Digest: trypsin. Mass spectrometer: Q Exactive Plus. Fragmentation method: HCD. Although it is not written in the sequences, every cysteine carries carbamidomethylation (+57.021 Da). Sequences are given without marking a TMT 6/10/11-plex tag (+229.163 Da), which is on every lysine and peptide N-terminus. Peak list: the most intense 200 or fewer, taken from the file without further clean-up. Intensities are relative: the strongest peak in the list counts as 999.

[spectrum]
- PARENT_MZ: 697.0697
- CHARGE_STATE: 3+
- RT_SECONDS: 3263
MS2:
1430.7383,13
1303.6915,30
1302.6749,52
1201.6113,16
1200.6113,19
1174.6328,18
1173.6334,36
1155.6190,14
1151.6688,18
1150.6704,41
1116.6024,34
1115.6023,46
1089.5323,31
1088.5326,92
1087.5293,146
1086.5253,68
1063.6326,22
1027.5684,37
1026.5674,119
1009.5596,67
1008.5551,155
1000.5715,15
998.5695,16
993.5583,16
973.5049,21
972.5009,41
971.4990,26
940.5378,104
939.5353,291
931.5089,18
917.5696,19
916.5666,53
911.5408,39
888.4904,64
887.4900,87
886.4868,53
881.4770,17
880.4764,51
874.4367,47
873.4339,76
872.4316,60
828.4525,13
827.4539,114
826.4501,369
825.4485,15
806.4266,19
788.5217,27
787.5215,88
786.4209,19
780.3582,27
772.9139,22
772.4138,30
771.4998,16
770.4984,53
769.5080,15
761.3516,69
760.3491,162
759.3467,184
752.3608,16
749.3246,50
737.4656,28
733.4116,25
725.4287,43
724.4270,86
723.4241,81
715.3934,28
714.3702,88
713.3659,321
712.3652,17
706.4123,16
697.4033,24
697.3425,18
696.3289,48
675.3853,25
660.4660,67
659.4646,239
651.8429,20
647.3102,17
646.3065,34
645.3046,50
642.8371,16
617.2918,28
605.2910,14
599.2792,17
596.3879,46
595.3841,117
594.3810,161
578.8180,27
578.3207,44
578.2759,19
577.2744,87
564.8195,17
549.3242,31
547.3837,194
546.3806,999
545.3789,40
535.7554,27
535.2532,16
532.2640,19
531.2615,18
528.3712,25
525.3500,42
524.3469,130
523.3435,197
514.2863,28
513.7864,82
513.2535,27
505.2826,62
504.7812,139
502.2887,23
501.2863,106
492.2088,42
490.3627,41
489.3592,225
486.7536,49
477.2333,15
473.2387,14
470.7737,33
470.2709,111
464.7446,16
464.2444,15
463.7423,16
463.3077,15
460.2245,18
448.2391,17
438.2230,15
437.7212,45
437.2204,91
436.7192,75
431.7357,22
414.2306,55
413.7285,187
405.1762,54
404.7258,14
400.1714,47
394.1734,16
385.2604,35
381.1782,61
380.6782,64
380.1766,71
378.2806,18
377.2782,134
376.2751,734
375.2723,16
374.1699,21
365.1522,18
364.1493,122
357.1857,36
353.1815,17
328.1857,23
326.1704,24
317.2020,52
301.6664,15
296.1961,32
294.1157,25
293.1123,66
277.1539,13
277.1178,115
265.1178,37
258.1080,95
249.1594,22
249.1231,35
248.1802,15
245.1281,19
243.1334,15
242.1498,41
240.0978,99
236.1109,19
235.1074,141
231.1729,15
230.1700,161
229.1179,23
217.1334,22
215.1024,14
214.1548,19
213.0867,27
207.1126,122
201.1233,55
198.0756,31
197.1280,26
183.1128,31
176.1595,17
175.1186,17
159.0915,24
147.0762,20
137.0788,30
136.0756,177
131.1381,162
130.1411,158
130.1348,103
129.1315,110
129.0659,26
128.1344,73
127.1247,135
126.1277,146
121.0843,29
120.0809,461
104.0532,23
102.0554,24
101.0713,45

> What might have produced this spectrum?
1) SPSPDLISFEQLGLK, 99%

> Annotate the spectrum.
mz,ion
376.2751,y1
489.3592,y2
546.3806,y3
659.4646,y4
787.5215,y5
916.5666,y6
1063.6326,y7
1150.6704,y8
317.2020,b1
501.2863,b3
713.3659,b5
826.4501,b6
939.5353,b7
1026.5674,b8
1173.6334,b9
1302.6749,b10
1430.7383,b11
528.3712,y3-H2O
770.4984,y5-NH3
1008.5551,b8-H2O
1155.6190,b9-H2O
911.5408,a7
998.5695,a8
183.1128,internal-IS-H2O
201.1233,internal-IS
207.1126,internal-SF-CO
213.0867,internal-PD
214.1548,internal-QL-CO
229.1179,internal-DL
235.1074,internal-SF
240.0978,internal-EQ-H2O
242.1498,internal-QL
249.1231,internal-FE-CO
258.1080,internal-EQ
277.1178,internal-FE
326.1704,internal-PDL
364.1493,internal-SFE
405.1762,internal-FEQ
477.2333,internal-ISFE
492.2088,internal-SFEQ
101.0713,imm. Q
102.0554,imm. E
120.0809,imm. F
230.1700,intact tag
126.1277,tag reporter
127.1247,tag reporter
128.1344,tag reporter
129.1315,tag reporter
130.1348,tag reporter
130.1411,tag reporter
131.1381,tag reporter
121.0843,imm. F isotope
231.1729,intact tag isotope
236.1109,internal-SF isotope
365.1522,internal-SFE isotope
377.2782,y1 isotope
378.2806,y1 2nd isotope
490.3627,y2 isotope
502.2887,b3 isotope
547.3837,y3 isotope
660.4660,y4 isotope
714.3702,b5 isotope
771.4998,y5-NH3 isotope
788.5217,y5 isotope
827.4539,b6 isotope
828.4525,b6 2nd isotope
917.5696,y6 isotope
940.5378,b7 isotope
1009.5596,b8-H2O isotope
1027.5684,b8 isotope
1151.6688,y8 isotope
1174.6328,b9 isotope

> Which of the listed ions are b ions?
b1, b3, b5, b6, b7, b8, b9, b10 and b11.

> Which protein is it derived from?
Uncharacterized protein (E8L03_19445, A0ABX6NJX2), residues 26 to 40.